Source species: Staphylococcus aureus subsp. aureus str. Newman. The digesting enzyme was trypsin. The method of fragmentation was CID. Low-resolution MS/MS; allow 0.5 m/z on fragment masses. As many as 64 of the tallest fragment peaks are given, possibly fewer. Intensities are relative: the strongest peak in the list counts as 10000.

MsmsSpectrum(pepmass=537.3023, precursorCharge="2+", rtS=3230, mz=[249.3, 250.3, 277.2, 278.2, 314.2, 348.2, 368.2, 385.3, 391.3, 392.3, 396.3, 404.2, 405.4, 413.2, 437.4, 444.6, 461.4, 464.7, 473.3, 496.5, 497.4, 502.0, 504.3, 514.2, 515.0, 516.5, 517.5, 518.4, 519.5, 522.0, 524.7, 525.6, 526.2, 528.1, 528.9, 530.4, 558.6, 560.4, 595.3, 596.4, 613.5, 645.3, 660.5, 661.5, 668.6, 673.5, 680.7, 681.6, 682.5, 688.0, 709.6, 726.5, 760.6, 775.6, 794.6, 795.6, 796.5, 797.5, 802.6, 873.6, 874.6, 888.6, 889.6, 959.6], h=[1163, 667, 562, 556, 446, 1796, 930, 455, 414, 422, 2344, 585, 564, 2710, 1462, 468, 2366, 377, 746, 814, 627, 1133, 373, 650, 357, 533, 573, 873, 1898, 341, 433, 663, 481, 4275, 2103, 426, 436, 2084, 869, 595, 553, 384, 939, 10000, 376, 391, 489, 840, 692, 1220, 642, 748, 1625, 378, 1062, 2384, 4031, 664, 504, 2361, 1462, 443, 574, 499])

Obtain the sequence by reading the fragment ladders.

With m/z 537.3023 and charge 2+, the precursor has a neutral mass of 1072.590 Da.

y series (read from the C-terminus; start 19.018, water plus a proton):
y 348.2: +329.2 = an unassigned stretch
y 461.4: +113.2 = L/I
y 560.4: +99.0 = V
y 661.5: +101.1 = T
y 760.6: +99.1 = V
y 874.6: +114.0 = N
Spacing between the final y ion and MH+: 199.0 = perhaps A + K/Q (order unknown)

In the b series, reading runs from the N-terminus and begins at a proton (1.007):
b 314.2: +313.2 = an unassigned stretch
b 413.2: +99.0 = V
b 613.5: +200.3 = perhaps A + E, or L/I + S, or T + V (order unknown)
b 726.5: +113.0 = L/I
b 889.6: +163.1 = Y
Last b -> MH+ - H2O (whole peptide): 166.0 = an unassigned stretch

Reading, N- to C-terminus: [gap 199.0]NVTVLY[gap 166.0] (unresolved stretches are given as masses). L stands for leucine or isoleucine, which have the same mass.

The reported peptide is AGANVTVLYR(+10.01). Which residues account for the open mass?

- AGA: calculated 199.096, observed 199.0
- R(+10.01): calculated 166.109, observed 166.0
Its calculated mass is 1072.590 Da, and the precursor gives 1072.590.

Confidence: secure
Fragment assignments:
314.2	b(4)
348.2	y(2)
385.3	a(5)
396.3	b(5)-NH3
413.2	b(5)
461.4	y(3)
473.3	y(8)^2
502.0	y(9)^2
528.1	p-H2O^2
560.4	y(4)
595.3	b(7)-H2O
613.5	b(7)
661.5	y(5)
709.6	b(8)-NH3
726.5	b(8)
760.6	y(6)
874.6	y(7)
889.6	b(9)